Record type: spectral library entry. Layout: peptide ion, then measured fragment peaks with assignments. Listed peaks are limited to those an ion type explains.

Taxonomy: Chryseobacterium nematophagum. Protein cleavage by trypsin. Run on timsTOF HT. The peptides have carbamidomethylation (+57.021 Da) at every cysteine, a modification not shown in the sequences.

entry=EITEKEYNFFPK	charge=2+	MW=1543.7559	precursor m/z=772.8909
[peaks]
244.165 → 3 = y2
554.222 → 2 = int. EYNF
601.299 → 1 = y9^2
712.357 → 1 = b6-H2O
730.359 → 2 = b6
763.884 → 12 = prec-H2O^2
815.418 → 2 = y6
875.419 → 1 = b7-H2O
944.456 → 5 = y7
989.469 → 2 = b8-H2O
1055.522 → 1 = y8-NH3
1072.544 → 2 = y8
1154.527 → 3 = b9
1201.585 → 3 = y9
1301.601 → 4 = b10
1302.645 → 14 = y10
1415.727 → 2 = y11
1544.766 → 100 = prec
Estimated confidence: 0.99

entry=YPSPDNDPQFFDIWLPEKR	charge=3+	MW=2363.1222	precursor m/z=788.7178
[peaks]
303.215 → 4 = y2
410.173 → 2 = int. FFD
529.311 → 27 = y4
642.392 → 10 = y5
828.472 → 24 = y6
941.558 → 8 = y7
1014.419 → 14 = b9
1056.583 → 7 = y8
1144.448 → 2 = b10-NH3
1161.487 → 11 = b10
1203.656 → 7 = y9
1350.722 → 4 = y10
1405.567 → 2 = b12-H2O
1423.584 → 11 = b12
1536.662 → 4 = b13
1722.754 → 4 = b14
2016.990 → 25 = y16
2104.025 → 19 = y17
2201.076 → 13 = y18
2364.137 → 100 = prec
Estimated confidence: 0.99